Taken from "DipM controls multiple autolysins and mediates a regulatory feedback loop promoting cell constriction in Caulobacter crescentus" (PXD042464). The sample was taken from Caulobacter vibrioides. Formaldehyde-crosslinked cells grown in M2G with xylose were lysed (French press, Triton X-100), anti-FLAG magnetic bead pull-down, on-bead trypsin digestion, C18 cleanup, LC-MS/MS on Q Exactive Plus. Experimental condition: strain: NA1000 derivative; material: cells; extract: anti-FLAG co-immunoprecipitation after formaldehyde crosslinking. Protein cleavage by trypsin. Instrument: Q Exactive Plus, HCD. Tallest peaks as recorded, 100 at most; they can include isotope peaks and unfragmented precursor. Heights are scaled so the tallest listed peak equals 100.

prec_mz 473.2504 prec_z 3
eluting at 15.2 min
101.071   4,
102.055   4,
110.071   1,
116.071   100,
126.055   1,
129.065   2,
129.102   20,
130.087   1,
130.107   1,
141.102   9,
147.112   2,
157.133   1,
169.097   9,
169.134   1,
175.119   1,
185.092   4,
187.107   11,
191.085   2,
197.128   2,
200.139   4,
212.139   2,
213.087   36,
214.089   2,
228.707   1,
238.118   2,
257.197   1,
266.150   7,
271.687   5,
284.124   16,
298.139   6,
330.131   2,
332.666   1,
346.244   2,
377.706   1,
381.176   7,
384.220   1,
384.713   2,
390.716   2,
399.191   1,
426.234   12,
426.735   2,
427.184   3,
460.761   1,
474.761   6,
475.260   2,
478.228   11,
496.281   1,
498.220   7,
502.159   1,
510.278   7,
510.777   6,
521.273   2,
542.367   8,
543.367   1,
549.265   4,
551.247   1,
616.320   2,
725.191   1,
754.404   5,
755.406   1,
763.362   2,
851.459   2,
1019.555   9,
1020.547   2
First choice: KKPAEEAPPAPDAP
P(correct): 90%
Runners-up: nothing close
Molecular formula: C63H100N16O21; Calculated monoisotopic mass: 1416.7249 Da; Precursor mass error: +3.2 ppm; Protein: Glycerol-3-phosphate acyltransferase (plsY, B8GZK4); Position in protein: 205-218; Species: Caulobacter vibrioides; Observed mass: 1416.729 Da
Ions assigned: 116.07 y1 | 213.09 int. PD | 129.10 b2++ | 284.12 y3-H2O | 426.23 b8++ | 478.23 int. PPAPD | 187.11 y2 | 1019.56 b10 | 169.10 y2-H2O | 266.15 int. APP | 498.22 int. PAEEA | 381.18 y4-H2O | 510.28 b10++ | 298.14 int. PAE | 510.78 b10++ 13C | 754.40 b7 | 549.27 y6-H2O | 185.09 int. PD-CO | 102.06 immonium E | 427.18 int. PAEE | 851.46 b8 | 330.13 int. AEE | 426.74 b8++ 13C | 214.09 int. PD 13C | 616.32 b12++ | 755.41 b7 13C | 257.20 b2 | 377.71 b7++ | 399.19 y4